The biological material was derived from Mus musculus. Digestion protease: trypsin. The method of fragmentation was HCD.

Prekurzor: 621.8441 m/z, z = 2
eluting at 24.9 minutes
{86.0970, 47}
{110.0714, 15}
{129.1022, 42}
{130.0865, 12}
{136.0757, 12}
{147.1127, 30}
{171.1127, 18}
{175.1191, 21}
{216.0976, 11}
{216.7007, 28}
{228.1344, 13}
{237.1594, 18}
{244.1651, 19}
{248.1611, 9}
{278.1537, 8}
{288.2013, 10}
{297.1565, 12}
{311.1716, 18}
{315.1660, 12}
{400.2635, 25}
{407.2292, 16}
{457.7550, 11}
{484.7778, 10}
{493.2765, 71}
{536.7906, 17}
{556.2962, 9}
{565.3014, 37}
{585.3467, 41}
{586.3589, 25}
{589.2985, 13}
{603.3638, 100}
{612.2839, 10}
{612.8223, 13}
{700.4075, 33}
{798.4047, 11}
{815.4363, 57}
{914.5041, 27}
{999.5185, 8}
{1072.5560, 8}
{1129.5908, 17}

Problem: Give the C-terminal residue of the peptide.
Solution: K (lysine).

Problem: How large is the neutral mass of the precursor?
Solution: First m/z − 1.00728, then × 2: 1241.674 Da.

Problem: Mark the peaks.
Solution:
imm(L/I): 86.0970
y1-H2O: 129.1022
y1-NH3: 130.0865
y1: 147.1127
b2: 171.1127
int. GGT: 216.0976
b3: 228.1344
y2: 244.1651
b4-H2O: 311.1716
int. GGTV: 315.1660
y3: 400.2635
y8++: 457.7550
y10++: 536.7906
y11-H2O++: 556.2962
y11++: 565.3014
y6: 700.4075
y7-NH3: 798.4047
y7: 815.4363
y8: 914.5041
b10: 999.5185
y11: 1129.5908

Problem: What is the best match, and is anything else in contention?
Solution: IGGTVDNSVRPK
Chance of being right: 99%
Runners-up: -

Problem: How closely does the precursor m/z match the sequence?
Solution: Error +0.7 ppm vs. calculated m/z 621.8437.

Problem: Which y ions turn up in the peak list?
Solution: y1, y2, y3, y6, y7, y8, y10 and y11.

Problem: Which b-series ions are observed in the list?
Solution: b2, b3 and b10.

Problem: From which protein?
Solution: Anoctamin-6 (Ano6, Q6P9J9), residues 898 to 909.